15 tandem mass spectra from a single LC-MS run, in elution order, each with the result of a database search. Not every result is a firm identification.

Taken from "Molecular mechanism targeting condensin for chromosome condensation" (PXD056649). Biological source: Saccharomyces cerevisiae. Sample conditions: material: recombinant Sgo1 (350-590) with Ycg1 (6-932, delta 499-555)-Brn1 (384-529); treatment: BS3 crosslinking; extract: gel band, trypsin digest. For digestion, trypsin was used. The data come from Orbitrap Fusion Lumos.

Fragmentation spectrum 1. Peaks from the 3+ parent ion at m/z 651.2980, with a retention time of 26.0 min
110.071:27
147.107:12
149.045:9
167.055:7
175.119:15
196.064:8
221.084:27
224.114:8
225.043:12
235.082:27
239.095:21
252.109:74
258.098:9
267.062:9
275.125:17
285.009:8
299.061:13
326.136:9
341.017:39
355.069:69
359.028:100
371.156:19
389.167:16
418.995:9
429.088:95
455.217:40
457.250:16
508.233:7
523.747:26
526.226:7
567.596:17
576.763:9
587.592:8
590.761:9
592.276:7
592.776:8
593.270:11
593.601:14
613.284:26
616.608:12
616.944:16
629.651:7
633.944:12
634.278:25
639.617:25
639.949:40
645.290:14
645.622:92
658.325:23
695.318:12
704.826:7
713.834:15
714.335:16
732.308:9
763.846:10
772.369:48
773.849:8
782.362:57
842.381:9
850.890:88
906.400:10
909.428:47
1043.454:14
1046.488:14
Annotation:
imm(H) 110.07
y1 175.12
int NHH 389.17
y8(2+) 455.22
y4 457.25
y9(2+) 523.75
int NHHH 526.23
y10(2+) 592.28
y10(2+)+i 592.78
p-NH3(3+) 645.62
y6 658.33
y12-H2O(2+) 695.32
y13-H2O(2+) 763.85
y7 772.37
y8 909.43
y9 1046.49
Peptide call: RNHHHSHHHNSNGPQR
Confidence: 0.50
Other possibilities: NHHHSHHHNSNGPQRR 0.40
More than one sequence is compatible with the scan.

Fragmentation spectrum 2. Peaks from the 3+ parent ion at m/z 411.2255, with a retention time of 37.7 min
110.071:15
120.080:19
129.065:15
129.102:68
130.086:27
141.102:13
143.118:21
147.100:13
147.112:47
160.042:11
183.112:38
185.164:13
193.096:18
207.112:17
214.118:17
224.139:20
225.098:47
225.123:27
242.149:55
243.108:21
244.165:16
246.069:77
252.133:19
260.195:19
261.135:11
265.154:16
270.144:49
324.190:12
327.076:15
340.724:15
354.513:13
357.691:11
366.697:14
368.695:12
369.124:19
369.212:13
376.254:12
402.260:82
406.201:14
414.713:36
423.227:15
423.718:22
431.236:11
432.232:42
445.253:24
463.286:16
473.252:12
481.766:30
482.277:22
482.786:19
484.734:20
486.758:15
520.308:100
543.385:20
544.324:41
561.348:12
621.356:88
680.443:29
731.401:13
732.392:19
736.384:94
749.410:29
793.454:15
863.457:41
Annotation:
a1 129.07
y1-H2O 129.10
y1-NH3 130.09
y1 147.11
a2 242.15
b2-H2O 252.13
b2 270.14
y7-NH3(2+) 366.70
b3 369.21
y3 376.25
y8-H2O(2+) 423.23
y8-NH3(2+) 423.72
y8(2+) 432.23
y4 463.29
y9-NH3(2+) 473.25
y9(2+) 481.77
y5 520.31
y6 621.36
y7-H2O 731.40
y7-NH3 732.39
y7 749.41
y8 863.46
Peptide call: [+42.0106]-NLVNQTGSTKK
Confidence: 0.85

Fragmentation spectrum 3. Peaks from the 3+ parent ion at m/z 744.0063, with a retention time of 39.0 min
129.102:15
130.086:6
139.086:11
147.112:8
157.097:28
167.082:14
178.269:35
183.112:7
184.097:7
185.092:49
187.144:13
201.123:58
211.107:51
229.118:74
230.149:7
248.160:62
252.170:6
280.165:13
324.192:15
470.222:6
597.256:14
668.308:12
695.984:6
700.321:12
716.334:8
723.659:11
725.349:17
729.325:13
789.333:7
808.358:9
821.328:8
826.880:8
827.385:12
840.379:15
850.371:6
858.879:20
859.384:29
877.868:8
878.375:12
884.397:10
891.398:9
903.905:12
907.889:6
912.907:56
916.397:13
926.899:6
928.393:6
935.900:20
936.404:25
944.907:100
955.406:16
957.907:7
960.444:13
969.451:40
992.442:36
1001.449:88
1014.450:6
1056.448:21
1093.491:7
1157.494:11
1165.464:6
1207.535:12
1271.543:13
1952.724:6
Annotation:
y1-H2O 129.10
y1-NH3 130.09
y1 147.11
a2 201.12
b2-H2O 211.11
b2 229.12
y2-H2O 230.15
y2 248.16
b3-H2O 324.19
y5 597.26
y12(2+) 700.32
y6 725.35
y14(2+) 808.36
y15-CH4SO(2+) 826.88
y15-CH4SO(2+)+i 827.39
y7 840.38
y15-NH3(2+) 850.37
y15(2+) 858.88
y15(2+)+i 859.38
y16-CH4SO(2+) 884.40
y16-NH3(2+) 907.89
y17-CH4SO(2+) 912.91
y16(2+) 916.40
y17-H2O(2+) 935.90
y17-NH3(2+) 936.40
y17(2+) 944.91
y8 955.41
y18-CH4SO(2+) 969.45
y18-H2O(2+) 992.44
y18(2+) 1001.45
y9 1056.45
y10 1157.49
y11-CH4SO 1207.54
y11 1271.54
Peptide call: [+26.0157]-TTIGDTTDKNTTDDKSM[+15.9949]DTK
Confidence: 0.85

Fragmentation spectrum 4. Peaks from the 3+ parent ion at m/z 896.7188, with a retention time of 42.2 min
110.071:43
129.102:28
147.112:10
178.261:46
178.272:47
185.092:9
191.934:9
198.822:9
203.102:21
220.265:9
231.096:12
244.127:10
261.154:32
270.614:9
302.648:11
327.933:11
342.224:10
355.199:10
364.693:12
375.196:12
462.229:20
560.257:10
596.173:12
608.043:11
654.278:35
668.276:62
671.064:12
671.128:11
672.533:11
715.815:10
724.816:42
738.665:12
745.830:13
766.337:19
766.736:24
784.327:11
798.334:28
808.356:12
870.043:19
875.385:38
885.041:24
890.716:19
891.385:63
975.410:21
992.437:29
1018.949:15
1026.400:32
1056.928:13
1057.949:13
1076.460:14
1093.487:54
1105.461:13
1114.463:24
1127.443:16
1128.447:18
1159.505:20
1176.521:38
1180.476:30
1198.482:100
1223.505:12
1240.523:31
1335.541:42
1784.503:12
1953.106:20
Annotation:
imm(H) 110.07
y1-H2O 129.10
y1 147.11
a2 203.10
b2 231.10
y2-NH3 244.13
y2 261.15
y3 375.20
y4 462.23
b11(2+) 668.28
b12-H2O(2+) 715.82
b12(2+) 724.82
y13(2+) 745.83
b13(2+) 798.33
p-CH4SO(3+) 875.39
p-H2O(3+) 890.72
y8 891.39
y9-NH3 975.41
y9 992.44
b8 1026.40
b18(2+) 1056.93
y10-NH3 1076.46
y10 1093.49
b19-NH3(2+) 1105.46
b9 1127.44
b9+i 1128.45
y11-CH4SO 1176.52
b10-H2O 1180.48
b10 1198.48
y11-NH3 1223.51
y11 1240.52
b11 1335.54
Peptide call: TEDEIH[+57.0215]EDTAHLM[+15.9949]TTSNNNSNNK
Confidence: 0.35
Other possibilities: TEDEIHED[+57.0215]TAHLM[+15.9949]TTSNNNSNNK 0.10; TED[+57.0215]EIHEDTAHLM[+15.9949]TTSNNNSNNK 0.10; TEDEIHE[+57.0215]DTAHLM[+15.9949]TTSNNNSNNK 0.10
The peaks do not settle the modification site.

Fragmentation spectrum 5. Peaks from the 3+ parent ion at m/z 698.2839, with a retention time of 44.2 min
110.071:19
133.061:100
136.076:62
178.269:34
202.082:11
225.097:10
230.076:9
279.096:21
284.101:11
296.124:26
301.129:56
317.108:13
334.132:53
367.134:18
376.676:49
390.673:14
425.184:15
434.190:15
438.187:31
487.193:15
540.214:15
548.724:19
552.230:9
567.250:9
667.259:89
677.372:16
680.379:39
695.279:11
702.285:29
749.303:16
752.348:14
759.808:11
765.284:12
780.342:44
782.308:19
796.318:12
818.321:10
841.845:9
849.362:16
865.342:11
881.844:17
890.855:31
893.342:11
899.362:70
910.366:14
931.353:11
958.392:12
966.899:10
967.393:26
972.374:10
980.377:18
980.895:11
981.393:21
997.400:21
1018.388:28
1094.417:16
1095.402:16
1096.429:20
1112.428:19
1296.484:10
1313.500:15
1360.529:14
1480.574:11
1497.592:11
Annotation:
imm(H) 110.07
y1 133.06
imm(Y) 136.08
int SN 202.08
int SH 225.10
int ND 230.08
y2-NH3 279.10
y2 296.12
b2 301.13
int SND 317.11
b5(2+) 334.13
int HND 367.13
b6(2+) 390.67
b7-H2O(2+) 425.18
b7(2+) 434.19
b3 438.19
int SHFD 487.19
y4-H2O 540.21
b9(2+) 548.72
b4 552.23
b5 667.26
y5 695.28
a6 752.35
b13-NH3(2+) 759.81
y6-NH3 765.28
b6 780.34
y6 782.31
b14(2+) 841.85
b7-H2O 849.36
b15-NH3(2+) 890.86
y7-NH3 893.34
b15(2+) 899.36
y7 910.37
b16-NH3(2+) 972.37
y8-NH3 980.38
b16(2+) 980.90
b16(2+)+i 981.39
y8 997.40
y9-H2O 1094.42
y9-NH3 1095.40
y9 1112.43
y11-NH3 1296.48
y11 1313.50
Peptide call: YHHNDISNDSQSHFDYN
Confidence: 0.99

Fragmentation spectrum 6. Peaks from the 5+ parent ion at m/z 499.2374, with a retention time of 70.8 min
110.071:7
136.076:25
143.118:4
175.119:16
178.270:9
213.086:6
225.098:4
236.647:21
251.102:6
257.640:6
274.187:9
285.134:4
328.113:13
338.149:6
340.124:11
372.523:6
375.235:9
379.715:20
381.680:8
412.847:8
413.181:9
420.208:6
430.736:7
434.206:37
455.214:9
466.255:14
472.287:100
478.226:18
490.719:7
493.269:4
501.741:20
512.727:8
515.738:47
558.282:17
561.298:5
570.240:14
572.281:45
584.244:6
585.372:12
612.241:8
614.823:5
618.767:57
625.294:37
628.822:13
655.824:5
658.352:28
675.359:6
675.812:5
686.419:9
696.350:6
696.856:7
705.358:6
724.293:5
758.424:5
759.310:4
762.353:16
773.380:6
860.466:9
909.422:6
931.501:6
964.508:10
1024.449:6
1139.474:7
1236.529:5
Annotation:
imm(H) 110.07
imm(Y) 136.08
y1 175.12
int PD 213.09
b4(2+) 257.64
int FH 285.13
int PDD 328.11
y6(2+) 381.68
y10(3+) 412.85
y10(3+)+i 413.18
b7(2+) 434.21
y7(2+) 455.21
y4 478.23
y8(2+) 512.73
b8(2+) 515.74
y9(2+) 570.24
b9(2+) 572.28
int PDDFH 612.24
y10(2+) 618.77
y5 625.29
b10(2+) 628.82
int PDDFHF 759.31
y6 762.35
y7 909.42
y8 1024.45
y9 1139.47
y10 1236.53
Peptide call: NRKN[+0.9840]DTHYLLPDDFHFSTDR
Confidence: 0.55
Other possibilities: N[+0.9840]RKNDTHYLLPDDFHFSTDR 0.40
The peaks do not settle the modification site.

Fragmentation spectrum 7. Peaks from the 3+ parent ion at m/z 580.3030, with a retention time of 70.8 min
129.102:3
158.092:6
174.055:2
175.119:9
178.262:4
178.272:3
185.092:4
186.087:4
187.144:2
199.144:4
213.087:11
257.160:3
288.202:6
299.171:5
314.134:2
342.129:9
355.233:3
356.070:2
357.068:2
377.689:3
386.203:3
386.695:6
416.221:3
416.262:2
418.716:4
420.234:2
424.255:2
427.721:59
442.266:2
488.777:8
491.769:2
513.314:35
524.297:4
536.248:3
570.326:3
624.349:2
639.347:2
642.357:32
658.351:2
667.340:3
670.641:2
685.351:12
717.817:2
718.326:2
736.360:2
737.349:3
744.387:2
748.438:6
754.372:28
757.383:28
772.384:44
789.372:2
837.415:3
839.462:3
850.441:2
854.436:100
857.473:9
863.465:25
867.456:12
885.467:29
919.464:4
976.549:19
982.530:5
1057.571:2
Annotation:
y1-NH3 158.09
y1 175.12
int PD-CO 185.09
int PD 213.09
y4(2+) 257.16
y2 288.20
int PDE 342.13
b3 355.23
b7-H2O(2+) 377.69
b7(2+) 386.70
y3 416.26
y7-H2O(2+) 418.72
b4-H2O 424.26
y7(2+) 427.72
b4 442.27
y4 513.31
b5 570.33
y5-H2O 624.35
y5 642.36
b6-H2O 667.34
b6 685.35
a7 744.39
b7-H2O 754.37
y6 757.38
b7 772.38
y7-NH3 837.42
y7 854.44
a8 857.47
b8-H2O 867.46
b8 885.47
Peptide call: [+26.0157]-KSLSQDSIPDEPQLR
Confidence: 0.50

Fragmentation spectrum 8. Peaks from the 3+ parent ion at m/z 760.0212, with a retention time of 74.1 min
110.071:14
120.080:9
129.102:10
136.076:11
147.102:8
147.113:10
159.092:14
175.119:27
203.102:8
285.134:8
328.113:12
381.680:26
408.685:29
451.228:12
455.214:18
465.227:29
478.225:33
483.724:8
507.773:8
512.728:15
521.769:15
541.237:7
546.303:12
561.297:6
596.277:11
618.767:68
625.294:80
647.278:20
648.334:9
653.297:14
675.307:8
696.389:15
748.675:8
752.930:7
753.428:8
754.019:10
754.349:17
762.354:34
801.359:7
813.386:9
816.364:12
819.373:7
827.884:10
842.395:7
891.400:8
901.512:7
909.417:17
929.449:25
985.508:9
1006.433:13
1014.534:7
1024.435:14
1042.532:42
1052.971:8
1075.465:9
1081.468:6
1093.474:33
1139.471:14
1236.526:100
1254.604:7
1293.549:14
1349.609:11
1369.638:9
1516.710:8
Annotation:
imm(H) 110.07
imm(F) 120.08
imm(Y) 136.08
y1 175.12
int FH 285.13
int PDD 328.11
y6(2+) 381.68
b6(2+) 408.69
y7(2+) 455.21
b7(2+) 465.23
y4 478.23
y8(2+) 512.73
b8(2+) 521.77
y10(2+) 618.77
y5 625.29
b5 653.30
y11(2+) 675.31
p-H2O(3+) 754.02
p-NH3(3+) 754.35
y6 762.35
y13(2+) 813.39
b6 816.36
y7 909.42
b7 929.45
y8-H2O 1006.43
a8 1014.53
b8 1042.53
y9 1139.47
y10 1236.53
b10 1254.60
y11 1349.61
b11 1369.64
b12 1516.71
Peptide call: KNDTH[+57.0215]YLLPDDFHFSTDR
Confidence: 0.55
Other possibilities: KND[+57.0215]THYLLPDDFHFSTDR 0.15
The peaks do not settle the modification site.

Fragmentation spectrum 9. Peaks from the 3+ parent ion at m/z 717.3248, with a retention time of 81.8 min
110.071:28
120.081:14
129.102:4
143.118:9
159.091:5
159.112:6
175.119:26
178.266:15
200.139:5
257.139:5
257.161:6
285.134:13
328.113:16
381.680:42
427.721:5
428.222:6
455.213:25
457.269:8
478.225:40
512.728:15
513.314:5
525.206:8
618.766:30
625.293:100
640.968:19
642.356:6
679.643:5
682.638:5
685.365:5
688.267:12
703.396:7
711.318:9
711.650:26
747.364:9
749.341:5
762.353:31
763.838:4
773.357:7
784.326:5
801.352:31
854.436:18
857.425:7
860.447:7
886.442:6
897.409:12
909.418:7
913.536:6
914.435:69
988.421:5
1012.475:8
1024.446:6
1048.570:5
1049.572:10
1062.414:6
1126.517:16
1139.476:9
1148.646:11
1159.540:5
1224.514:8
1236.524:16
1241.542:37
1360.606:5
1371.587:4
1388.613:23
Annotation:
imm(H) 110.07
imm(F) 120.08
y1 175.12
int FH-CO 257.14
int FH 285.13
int PDD 328.11
y6(2+) 381.68
y7(2+) 455.21
y4 478.23
y8(2+) 512.73
b4 525.21
y10(2+) 618.77
y5 625.29
y15(3+) 640.97
b5 688.27
p-H2O(3+) 711.32
p-NH3(3+) 711.65
y6 762.35
a6 773.36
b6-NH3 784.33
b6 801.35
a7 886.44
b7-NH3 897.41
y7 909.42
b7 914.44
b16(2+) 988.42
y8 1024.45
b9 1126.52
y9 1139.48
b10-NH3 1224.51
y10 1236.52
b10 1241.54
b11-NH3 1371.59
b11 1388.61
Peptide call: NDTH[+57.0215]YLLPDDFHFSTDR
Confidence: 0.55
Other possibilities: ND[+57.0215]THYLLPDDFHFSTDR 0.15
The peaks do not settle the modification site.

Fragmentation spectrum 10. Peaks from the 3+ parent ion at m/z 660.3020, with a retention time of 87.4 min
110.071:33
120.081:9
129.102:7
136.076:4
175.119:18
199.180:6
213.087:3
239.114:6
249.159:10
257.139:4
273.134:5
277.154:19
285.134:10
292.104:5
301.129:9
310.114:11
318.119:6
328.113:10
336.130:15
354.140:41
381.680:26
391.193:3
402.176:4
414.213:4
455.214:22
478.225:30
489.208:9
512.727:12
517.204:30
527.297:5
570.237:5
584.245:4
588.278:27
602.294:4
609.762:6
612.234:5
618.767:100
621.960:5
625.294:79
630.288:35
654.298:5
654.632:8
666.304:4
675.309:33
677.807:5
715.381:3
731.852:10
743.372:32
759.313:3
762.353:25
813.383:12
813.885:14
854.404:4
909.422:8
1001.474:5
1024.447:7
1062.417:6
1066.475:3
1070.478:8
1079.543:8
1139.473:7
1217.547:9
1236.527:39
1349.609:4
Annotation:
imm(H) 110.07
imm(F) 120.08
imm(Y) 136.08
y1 175.12
int PD 213.09
int TH 239.11
int YL-CO 249.16
int FH-CO 257.14
int HY-CO 273.13
int YL 277.15
int FH 285.13
int HY 301.13
int PDD 328.11
b3-H2O 336.13
b3 354.14
y6(2+) 381.68
y3 391.19
int THY 402.18
int HYL 414.21
y7(2+) 455.21
y4 478.23
a4 489.21
y8(2+) 512.73
b4 517.20
int HYLL 527.30
y9(2+) 570.24
y14(3+) 588.28
a5 602.29
y10-H2O(2+) 609.76
y10(2+) 618.77
y15(3+) 621.96
y5 625.29
b5 630.29
p-H2O(3+) 654.30
p-NH3(3+) 654.63
y11-H2O(2+) 666.30
y11(2+) 675.31
b11(2+) 677.81
a6 715.38
y12(2+) 731.85
b6 743.37
int PDDFHF 759.31
y6 762.35
y13(2+) 813.38
y13(2+)+i 813.89
y7 909.42
y8 1024.45
b9 1070.48
y9 1139.47
b10 1217.55
y10 1236.53
y11 1349.61
Peptide call: DTHYLLPDDFHFSTDR
Confidence: 0.99

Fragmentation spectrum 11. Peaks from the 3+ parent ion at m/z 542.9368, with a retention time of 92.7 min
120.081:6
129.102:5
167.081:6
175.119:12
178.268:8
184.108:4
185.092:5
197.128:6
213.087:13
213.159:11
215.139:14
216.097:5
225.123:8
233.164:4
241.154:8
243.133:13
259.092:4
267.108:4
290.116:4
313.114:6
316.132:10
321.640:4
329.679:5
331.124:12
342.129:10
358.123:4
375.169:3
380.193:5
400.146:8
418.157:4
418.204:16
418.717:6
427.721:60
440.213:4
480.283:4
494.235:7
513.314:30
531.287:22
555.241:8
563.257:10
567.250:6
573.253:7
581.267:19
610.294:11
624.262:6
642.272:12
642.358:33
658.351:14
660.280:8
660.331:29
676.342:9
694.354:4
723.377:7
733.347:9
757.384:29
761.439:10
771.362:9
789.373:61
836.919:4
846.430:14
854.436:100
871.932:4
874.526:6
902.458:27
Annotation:
y1 175.12
int PD-CO 185.09
int PD 213.09
a2 215.14
int SQ 216.10
b2-H2O 225.12
b2 243.13
int SQD-H2O 313.11
int SQD 331.12
int PDE 342.13
int SQDS 418.16
y7-H2O(2+) 418.72
y7(2+) 427.72
b4-H2O 440.21
y4 513.31
b5-H2O 555.24
b5 573.25
b6-H2O 642.27
y5 642.36
b6 660.28
y6 757.38
y7 854.44
Peptide call: [+42.0106]-SLSQDSIPDEPQLR
Confidence: 0.85

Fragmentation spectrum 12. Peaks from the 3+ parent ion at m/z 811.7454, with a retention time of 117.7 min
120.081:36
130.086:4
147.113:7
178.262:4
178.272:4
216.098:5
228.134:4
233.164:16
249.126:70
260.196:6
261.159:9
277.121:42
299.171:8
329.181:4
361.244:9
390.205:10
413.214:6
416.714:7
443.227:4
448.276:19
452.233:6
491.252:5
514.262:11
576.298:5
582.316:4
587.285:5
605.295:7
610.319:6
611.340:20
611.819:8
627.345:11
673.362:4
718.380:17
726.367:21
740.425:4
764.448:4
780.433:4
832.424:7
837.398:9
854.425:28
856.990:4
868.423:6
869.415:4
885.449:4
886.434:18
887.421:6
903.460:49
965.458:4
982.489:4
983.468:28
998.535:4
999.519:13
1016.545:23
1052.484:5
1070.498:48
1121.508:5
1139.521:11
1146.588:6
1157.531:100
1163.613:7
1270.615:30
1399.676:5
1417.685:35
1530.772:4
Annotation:
imm(F) 120.08
y1-NH3 130.09
y1 147.11
int TN 216.10
int NI 228.13
int IF-CO 233.16
a2 249.13
y2 260.20
int IF 261.16
b2 277.12
int INA 299.17
int ITN 329.18
y3 361.24
b3 390.21
int NINA 413.21
int TNIN 443.23
y4 448.28
b4 491.25
b5-H2O 587.29
b5 605.30
y5 611.34
b6 718.38
y6 726.37
b7 832.42
y7-NH3 837.40
y7 854.43
b8-H2O 885.45
b8-NH3 886.43
b8 903.46
y8-H2O 965.46
y8 983.47
b9-H2O 998.54
b9-NH3 999.52
b9 1016.55
y9-H2O 1052.48
y9 1070.50
y10-H2O 1139.52
b10-NH3 1146.59
y10 1157.53
b10 1163.61
y11 1270.62
y12-H2O 1399.68
y12 1417.69
y13 1530.77
Peptide call: M[+31.9898]IITNINAIFLSSEQDYSTLK
Confidence: 0.90

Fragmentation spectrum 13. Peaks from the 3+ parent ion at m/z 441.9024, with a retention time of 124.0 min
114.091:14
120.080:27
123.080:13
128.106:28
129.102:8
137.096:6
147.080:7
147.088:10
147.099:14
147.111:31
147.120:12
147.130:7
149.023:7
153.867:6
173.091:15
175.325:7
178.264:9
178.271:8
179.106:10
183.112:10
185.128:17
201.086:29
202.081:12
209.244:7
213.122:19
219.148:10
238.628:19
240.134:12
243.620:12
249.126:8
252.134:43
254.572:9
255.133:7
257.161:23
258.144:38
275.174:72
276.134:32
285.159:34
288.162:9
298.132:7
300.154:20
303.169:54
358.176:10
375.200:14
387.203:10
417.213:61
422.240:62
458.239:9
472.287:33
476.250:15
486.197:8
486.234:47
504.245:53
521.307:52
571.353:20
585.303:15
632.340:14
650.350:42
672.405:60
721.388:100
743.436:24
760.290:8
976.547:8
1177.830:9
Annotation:
imm(F) 120.08
a1 128.11
y1-H2O 129.10
y1 147.11
int AE-CO 173.09
int AE 201.09
int NS 202.08
y2-H2O 257.16
y2-NH3 258.14
y2 275.17
int FQ 276.13
b2-H2O 285.16
int VAE 300.15
b2 303.17
int VFQ 375.20
b3 417.21
y3 422.24
a4 476.25
b4-H2O 486.23
b4 504.25
y4 521.31
b5-H2O 585.30
y5-H2O 632.34
y5 650.35
y6 721.39
Peptide call: [+42.0106]-IFNSVAEVFQK
Confidence: 0.90

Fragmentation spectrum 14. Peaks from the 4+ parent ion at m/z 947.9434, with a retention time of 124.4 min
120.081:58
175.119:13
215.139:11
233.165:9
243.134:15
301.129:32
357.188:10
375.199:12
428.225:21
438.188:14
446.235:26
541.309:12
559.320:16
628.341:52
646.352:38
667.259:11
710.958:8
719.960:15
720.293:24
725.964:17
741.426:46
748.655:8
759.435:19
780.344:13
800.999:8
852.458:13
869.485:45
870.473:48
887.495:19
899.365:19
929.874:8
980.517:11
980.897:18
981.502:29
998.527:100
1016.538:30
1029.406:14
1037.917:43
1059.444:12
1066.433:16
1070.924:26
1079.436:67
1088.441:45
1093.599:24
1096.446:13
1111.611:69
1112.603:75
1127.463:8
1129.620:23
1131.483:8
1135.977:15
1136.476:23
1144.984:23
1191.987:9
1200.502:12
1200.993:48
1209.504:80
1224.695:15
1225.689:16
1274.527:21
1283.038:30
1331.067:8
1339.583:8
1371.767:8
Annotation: no ion series assigned
Peptide call: no peptide assigned

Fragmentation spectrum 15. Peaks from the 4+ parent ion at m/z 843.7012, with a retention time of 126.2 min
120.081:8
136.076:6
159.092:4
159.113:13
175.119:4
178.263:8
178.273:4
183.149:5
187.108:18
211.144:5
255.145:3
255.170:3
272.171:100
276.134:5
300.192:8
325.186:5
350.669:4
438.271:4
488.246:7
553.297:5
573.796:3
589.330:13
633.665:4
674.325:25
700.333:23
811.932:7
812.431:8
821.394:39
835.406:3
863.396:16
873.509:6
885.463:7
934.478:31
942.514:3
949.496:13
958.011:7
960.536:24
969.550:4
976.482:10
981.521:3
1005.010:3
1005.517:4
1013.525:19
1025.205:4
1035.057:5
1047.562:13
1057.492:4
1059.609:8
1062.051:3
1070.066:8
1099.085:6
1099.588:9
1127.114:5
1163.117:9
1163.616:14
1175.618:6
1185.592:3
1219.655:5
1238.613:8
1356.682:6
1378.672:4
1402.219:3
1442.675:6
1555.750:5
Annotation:
imm(F) 120.08
imm(W) 159.09
a2 159.11
y1 175.12
int IP-CO 183.15
b2 187.11
int IP 211.14
y2-NH3 255.15
y2 272.17
int FQ 276.13
b3 300.19
int PNI 325.19
int PNII 438.27
y4 488.25
y5 674.33
y6 821.39
y7 934.48
y23(3+) 949.50
b18(2+) 1035.06
y8 1047.56
b19(2+) 1099.09
b19(2+)+i 1099.59
b20(2+) 1163.12
b20(2+)+i 1163.62
y9 1175.62
b21(2+) 1219.66
b12 1356.68
Peptide call: SVIPEVDREAM[+15.9949]LKPNIIFQQLLFWTDPR
Confidence: 0.90